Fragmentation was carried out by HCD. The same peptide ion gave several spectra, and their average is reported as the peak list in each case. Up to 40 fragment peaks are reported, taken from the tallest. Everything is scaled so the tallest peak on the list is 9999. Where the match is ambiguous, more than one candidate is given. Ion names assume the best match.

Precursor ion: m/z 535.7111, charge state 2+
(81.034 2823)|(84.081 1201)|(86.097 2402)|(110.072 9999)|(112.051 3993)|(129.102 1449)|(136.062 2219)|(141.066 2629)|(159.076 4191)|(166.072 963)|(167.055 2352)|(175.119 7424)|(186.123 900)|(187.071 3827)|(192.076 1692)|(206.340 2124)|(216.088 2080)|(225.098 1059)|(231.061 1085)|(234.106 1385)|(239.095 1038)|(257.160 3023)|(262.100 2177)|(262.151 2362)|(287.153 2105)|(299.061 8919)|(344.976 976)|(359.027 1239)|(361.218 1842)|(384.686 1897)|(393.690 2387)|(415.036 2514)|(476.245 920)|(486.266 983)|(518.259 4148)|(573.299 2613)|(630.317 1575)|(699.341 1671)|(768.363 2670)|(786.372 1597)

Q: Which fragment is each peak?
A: y(1) +R (175.119) | y(2) +S (262.151) | y(3) +V (361.218) | y(4) +D (476.245) | y(5) +P (573.299) | y(5)(2+) (287.153) | y(6) +G (630.317) | b(2) +GE (187.071) | y(7)-H3PO4 (699.341) | y(8)-H3PO4 (786.372) | y(8)-H3PO4(2+) (393.690) | a(2) (159.076)

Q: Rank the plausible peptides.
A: {"GESS(ph)GPDVSR": "95%", "GES(ph)SGPDVSR": "5%"}
Too few site-determining ions to place the modification firmly.

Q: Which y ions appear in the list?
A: y1, y2, y3, y4, y5 and y6.

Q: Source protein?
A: ATP-dependent protease ATPase subunit HslU (hslU, P0A6H5), residues 265 to 274.

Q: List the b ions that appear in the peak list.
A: b2.